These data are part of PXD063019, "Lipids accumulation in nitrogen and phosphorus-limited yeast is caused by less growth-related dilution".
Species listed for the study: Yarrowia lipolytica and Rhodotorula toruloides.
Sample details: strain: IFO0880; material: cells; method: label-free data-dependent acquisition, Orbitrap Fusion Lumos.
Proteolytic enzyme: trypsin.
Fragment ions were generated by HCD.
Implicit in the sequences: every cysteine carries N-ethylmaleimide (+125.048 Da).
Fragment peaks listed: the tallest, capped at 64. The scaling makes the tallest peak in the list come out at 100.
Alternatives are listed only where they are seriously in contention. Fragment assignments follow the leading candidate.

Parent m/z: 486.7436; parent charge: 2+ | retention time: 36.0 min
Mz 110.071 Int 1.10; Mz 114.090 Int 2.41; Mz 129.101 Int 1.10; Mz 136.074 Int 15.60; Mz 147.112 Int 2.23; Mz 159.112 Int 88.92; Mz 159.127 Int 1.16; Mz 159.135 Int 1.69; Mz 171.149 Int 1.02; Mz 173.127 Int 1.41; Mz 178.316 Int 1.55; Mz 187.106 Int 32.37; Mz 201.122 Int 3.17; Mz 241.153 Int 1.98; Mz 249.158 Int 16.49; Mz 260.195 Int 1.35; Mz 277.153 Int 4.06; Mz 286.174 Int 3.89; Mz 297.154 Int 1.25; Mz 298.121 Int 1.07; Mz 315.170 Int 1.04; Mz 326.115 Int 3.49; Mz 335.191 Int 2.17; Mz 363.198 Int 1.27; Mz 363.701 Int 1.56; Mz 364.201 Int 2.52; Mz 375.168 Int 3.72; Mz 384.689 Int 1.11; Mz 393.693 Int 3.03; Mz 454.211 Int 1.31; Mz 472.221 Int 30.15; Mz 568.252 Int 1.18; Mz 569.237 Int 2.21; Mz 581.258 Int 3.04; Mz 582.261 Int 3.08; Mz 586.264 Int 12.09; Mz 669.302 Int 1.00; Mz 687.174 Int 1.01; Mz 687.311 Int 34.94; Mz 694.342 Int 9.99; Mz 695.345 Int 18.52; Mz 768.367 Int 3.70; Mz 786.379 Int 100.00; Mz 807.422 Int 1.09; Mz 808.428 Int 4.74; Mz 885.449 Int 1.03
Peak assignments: 786.379 (y6) | 159.112 (a2) | 687.311 (y5) | 187.106 (b2) | 472.221 (y3) | 586.264 (y4) | 286.174 (b3) | 375.168 (y2) | 768.367 (y6-H2O) | 326.115 (PC internal) | 201.122 (VT internal) | 393.693 (y6 2+) | 147.112 (y1) | 569.237 (y4-NH3) | 173.127 (VT-CO internal) | 454.211 (y3-H2O) | 568.252 (y4-H2O) | 384.689 (y6-H2O 2+) | 129.101 (y1-H2O) | 298.121 (PC-CO internal) | 885.449 (y7) | 669.302 (y5-H2O)
What it could be:
1) SVVTNPCK [99%]
Formula: C41H69N11O14S; Monoisotopic mass: 971.4746 Da; Error: -2.0 ppm; Share of listed intensity explained: 77%; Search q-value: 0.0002